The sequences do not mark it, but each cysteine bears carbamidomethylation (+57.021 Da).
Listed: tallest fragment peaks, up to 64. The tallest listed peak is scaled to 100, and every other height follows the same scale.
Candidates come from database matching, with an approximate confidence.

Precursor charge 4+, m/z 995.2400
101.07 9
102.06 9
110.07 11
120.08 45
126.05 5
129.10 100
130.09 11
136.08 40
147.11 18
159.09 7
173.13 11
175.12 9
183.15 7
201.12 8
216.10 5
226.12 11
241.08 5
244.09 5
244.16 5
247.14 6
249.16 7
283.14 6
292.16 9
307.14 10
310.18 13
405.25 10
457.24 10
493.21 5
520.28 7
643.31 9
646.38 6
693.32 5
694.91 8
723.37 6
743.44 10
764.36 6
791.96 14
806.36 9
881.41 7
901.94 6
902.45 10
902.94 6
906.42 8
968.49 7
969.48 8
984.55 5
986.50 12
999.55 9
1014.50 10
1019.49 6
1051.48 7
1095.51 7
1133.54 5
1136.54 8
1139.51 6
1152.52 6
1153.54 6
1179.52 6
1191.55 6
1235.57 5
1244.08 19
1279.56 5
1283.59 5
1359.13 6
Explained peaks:
147.11,y(1) +K
310.18,y(2) +Y
457.24,y(3) +F
643.31,y(5) +GE
806.36,y(6) +Y
1279.56,y(10)
1244.08,y(20)++
1191.55,y(29)+++
292.16,b(2) +KY
405.25,b(3) +I
520.28,b(4) +D
906.42,b(7) +QEE
1019.49,b(8) +L
1133.54,b(9) +N
129.10,y(1)-H2O
130.09,y(1)-NH3
1235.57,y(20)-NH3++
101.07,Imm-Q
102.06,Imm-E
120.08,Imm-F
136.08,Imm-Y
159.09,Imm-W
Candidate: KYIDQEELNKTKPIWTRNPDDITNEEYGEFYK picked at isotope +1
How sure: 85%
Other contenders: nothing close
Formula: C179H266N44O59
Bonds covered: 13 of 31
Organism: Homo sapiens

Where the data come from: The sample was sourced from Homo sapiens. Recorded for this sample: strain: ZR-75-1; material: cultured breast cancer cells; health: breast carcinoma cell line; method: label-free LC-MS/MS, Q Exactive. Which fragmentation method? HCD.